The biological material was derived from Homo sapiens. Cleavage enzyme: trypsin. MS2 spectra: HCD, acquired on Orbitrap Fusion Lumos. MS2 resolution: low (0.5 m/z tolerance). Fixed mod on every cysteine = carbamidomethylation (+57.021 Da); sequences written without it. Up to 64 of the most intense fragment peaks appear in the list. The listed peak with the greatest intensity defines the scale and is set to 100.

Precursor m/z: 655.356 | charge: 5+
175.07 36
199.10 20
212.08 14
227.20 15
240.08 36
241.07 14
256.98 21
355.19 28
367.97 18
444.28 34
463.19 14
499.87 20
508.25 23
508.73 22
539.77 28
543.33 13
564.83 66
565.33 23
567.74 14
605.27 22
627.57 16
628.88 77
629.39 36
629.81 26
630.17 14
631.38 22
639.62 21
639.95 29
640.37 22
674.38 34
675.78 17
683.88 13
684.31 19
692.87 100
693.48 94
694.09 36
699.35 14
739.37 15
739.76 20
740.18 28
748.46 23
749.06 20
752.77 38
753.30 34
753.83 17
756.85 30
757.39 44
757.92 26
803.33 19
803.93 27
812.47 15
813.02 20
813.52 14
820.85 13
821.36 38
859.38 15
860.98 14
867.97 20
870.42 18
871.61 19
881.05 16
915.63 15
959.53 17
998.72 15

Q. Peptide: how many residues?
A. Peptide length = 28 residues.

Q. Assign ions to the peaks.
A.
- 175.07: y1 +R
- 444.28: y7^2
- 508.25: y8^2 +Q
- 564.83: y9^2 +L
- 628.88: y10^2 +Q
- 692.87: y11^2 +Q
- 756.85: y12^2 +Q
- 355.19: b3 +KLI
- 543.33: b5 +ST
- 674.38: b6 +M
- 539.77: b10^2
- 639.95: b12^2 +LS
- 752.77: b14^2 +PE
- 881.05: b16^2 +QQ
- 870.42: y7-17

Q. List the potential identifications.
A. KLISTMPGIHLSPEQQQQQLQSLREQVR
Est. probability: 99%

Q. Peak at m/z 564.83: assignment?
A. The peak at m/z 564.83 is y9^2: the last 9 residues (LQSLREQVR), charge 2+.

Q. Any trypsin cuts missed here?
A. 2, on the C-terminal side of K1 and R24.